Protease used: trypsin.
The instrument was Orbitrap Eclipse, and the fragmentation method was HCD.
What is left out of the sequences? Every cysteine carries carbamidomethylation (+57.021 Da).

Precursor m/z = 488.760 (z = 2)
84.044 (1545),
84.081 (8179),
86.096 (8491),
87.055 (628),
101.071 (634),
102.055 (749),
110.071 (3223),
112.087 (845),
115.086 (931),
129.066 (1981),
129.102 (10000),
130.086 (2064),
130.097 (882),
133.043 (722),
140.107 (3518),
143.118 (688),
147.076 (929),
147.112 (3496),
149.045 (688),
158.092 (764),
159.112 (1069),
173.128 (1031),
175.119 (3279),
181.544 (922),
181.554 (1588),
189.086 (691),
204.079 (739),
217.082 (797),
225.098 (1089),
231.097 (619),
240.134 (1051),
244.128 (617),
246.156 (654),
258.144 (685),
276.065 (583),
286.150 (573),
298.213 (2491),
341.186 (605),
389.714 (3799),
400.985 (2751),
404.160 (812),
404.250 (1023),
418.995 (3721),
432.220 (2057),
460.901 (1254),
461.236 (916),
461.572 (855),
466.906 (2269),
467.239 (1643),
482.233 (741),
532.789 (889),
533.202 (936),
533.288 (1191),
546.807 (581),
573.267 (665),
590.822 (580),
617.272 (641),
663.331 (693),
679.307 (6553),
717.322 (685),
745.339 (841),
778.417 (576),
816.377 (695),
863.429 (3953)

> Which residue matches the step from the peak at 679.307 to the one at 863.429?
The gap comes to 184.122. The residue that fits is lysine (K) with propionylation, residue mass 184.121.

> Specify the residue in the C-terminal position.
Lysine, symbol K.

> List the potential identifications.
IK(prop)CDKEK
P(correct): 90%

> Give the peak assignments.
| m/z | ion |
|---|---|
| 84.044 | imm(E-H2O) |
| 84.081 | imm(K-NH3) |
| 86.096 | imm(L/I) |
| 102.055 | imm(E) |
| 129.102 | y1-H2O |
| 130.086 | y1-NH3 |
| 133.043 | imm(C(cam)) |
| 147.112 | y1 |
| 258.144 | y2-H2O |
| 298.213 | b2 |
| 404.160 | internal CDK |
| 404.250 | y3 |
| 432.220 | y6 2+ |
| 533.202 | internal CDKE |
| 573.267 | b4 |
| 679.307 | y5 |
| 863.429 | y6 |

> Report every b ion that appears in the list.
b2 and b4.